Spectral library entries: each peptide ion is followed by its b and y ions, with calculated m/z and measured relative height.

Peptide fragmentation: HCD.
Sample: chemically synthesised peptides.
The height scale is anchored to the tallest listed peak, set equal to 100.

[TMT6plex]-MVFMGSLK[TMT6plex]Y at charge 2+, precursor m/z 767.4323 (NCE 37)
Peak: 361.211, Intensity: 100 = b1
Peak: 460.279, Intensity: 78 = b2
Peak: 539.339, Intensity: 40 = y2
Peak: 607.348, Intensity: 60 = b3
Peak: 652.423, Intensity: 17 = y3
Peak: 676.895, Intensity: 28 = b8^2
Peak: 738.388, Intensity: 29 = b4
Peak: 739.455, Intensity: 14 = y4
Peak: 795.409, Intensity: 18 = b5
Peak: 796.477, Intensity: 44 = y5
Peak: 882.442, Intensity: 29 = b6
Peak: 927.517, Intensity: 28 = y6
Peak: 995.526, Intensity: 14 = b7
Peak: 1074.586, Intensity: 40 = y7
Peak: 1173.654, Intensity: 26 = y8

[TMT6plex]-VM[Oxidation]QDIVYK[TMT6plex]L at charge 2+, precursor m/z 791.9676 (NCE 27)
Peak: 329.239, Intensity: 71 = b1
Peak: 476.274, Intensity: 13 = b2
Peak: 489.360, Intensity: 29 = y2
Peak: 604.333, Intensity: 9 = b3
Peak: 652.423, Intensity: 41 = y3
Peak: 719.360, Intensity: 54 = b4
Peak: 726.420, Intensity: 100 = b8^2
Peak: 751.492, Intensity: 39 = y4
Peak: 832.444, Intensity: 18 = b5
Peak: 864.576, Intensity: 50 = y5
Peak: 931.512, Intensity: 13 = b6
Peak: 979.603, Intensity: 10 = y6
Peak: 1094.575, Intensity: 10 = b7
Peak: 1254.697, Intensity: 18 = y8

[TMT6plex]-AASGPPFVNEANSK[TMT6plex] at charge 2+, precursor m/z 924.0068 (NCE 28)
Peak: 301.207, Intensity: 50 = b1
Peak: 372.244, Intensity: 100 = b2
Peak: 459.276, Intensity: 100 = b3
Peak: 516.298, Intensity: 100 = b4
Peak: 648.388, Intensity: 50 = y4
Peak: 666.361, Intensity: 100 = y10^2
Peak: 891.473, Intensity: 50 = y6

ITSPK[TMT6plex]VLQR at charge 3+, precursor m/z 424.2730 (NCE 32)
Peak: 175.119, Intensity: 14 = y1
Peak: 215.139, Intensity: 6 = b2
Peak: 303.178, Intensity: 4 = y2
Peak: 416.262, Intensity: 9 = y3
Peak: 436.798, Intensity: 9 = y5^2
Peak: 484.821, Intensity: 3 = b7^2
Peak: 485.324, Intensity: 54 = y6^2
Peak: 515.330, Intensity: 10 = y4
Peak: 528.840, Intensity: 100 = y7^2
Peak: 579.364, Intensity: 89 = y8^2
Peak: 855.550, Intensity: 2 = b6